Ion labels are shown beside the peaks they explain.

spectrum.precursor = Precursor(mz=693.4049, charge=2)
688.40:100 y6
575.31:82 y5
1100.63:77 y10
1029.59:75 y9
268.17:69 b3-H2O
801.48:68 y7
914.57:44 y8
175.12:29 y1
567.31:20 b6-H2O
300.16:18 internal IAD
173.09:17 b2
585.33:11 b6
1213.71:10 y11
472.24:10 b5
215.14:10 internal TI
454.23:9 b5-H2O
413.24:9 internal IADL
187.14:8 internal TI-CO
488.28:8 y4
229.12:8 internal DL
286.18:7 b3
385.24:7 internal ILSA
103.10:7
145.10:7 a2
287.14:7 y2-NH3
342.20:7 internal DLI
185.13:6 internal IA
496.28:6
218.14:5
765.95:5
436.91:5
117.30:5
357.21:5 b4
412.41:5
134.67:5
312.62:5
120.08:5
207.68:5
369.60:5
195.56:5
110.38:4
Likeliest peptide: ATIADLILSALER [99%]
PTMs: none
Intensity explained: 91%
Backbone bonds with an ion: 9 of 12
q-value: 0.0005
Protein match: UPF0764 protein C16orf89 (C16orf89, Q6UX73)
Protein positions: 33-45
Stretches of unproven order: A1-T2, A10-E12

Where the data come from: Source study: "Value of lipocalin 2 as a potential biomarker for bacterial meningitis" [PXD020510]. Origin (species): Homo sapiens. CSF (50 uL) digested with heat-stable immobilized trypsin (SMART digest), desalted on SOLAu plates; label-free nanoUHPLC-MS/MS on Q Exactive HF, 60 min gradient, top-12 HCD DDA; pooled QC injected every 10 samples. Recorded for this sample: material: cerebrospinal fluid. Peptides were generated by digestion with trypsin. The instrument was Q Exactive HF.